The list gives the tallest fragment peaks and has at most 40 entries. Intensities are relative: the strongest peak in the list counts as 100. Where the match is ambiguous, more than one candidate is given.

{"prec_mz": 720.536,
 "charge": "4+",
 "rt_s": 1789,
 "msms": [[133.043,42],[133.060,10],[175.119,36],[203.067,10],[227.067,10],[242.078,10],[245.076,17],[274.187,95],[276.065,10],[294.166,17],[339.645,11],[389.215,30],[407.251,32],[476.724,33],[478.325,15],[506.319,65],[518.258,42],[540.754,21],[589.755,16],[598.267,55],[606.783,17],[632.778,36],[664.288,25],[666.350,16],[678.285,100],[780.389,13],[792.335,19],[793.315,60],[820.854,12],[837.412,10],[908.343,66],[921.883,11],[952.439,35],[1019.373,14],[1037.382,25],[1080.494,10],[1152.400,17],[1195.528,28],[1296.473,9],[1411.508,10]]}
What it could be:
1. RHLVC[Carbamidomethyl]NGDQDC[Carbamidomethyl]LDGSDEDDC[Carbamidomethyl]EDVR | near certain, 99%
Modified residues: carbamidomethylation on C5, carbamidomethylation on C11 and carbamidomethylation on C20 | Monoisotopic mass: 2878.1188 Da | Bond coverage: 21 of 23 | Observed mass: 2878.115 Da | Residues whose order the peaks leave open: R1-H2, C11-L12
Assigned peaks: Imm-C(cam) (133.04); y1 (175.12); internal SD (203.07); internal DE-H2O (227.07); internal DE (245.08); y2 (274.19); internal DC[Carbamidomethyl] (276.07); b2 (294.17); y5^2+ (339.65); y3 (389.22); b3 (407.25); b8^2+ (476.72); a4 (478.33); b4 (506.32); y4 (518.26); b9^2+ (540.75); b10-NH3^2+ (589.76); b10^2+ (598.27); b5 (666.35); y5 (678.29); b6 (780.39); b13^2+ (792.34); y6 (793.32); b14^2+ (820.85); b7 (837.41); y7 (908.34); b16^2+ (921.88); b8 (952.44); y8-H2O (1019.37); y8 (1037.38); b9 (1080.49); y9 (1152.40); b10 (1195.53); y11 (1296.47); y12 (1411.51)

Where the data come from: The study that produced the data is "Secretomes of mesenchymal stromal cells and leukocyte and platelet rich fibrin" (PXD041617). Taxon: Homo sapiens. The sample: material: L-PRF conditioned medium; extract: conditioned medium, 3 kDa ultrafiltration. The enzyme used for digestion was trypsin. Acquired on LTQ Orbitrap Elite with HCD.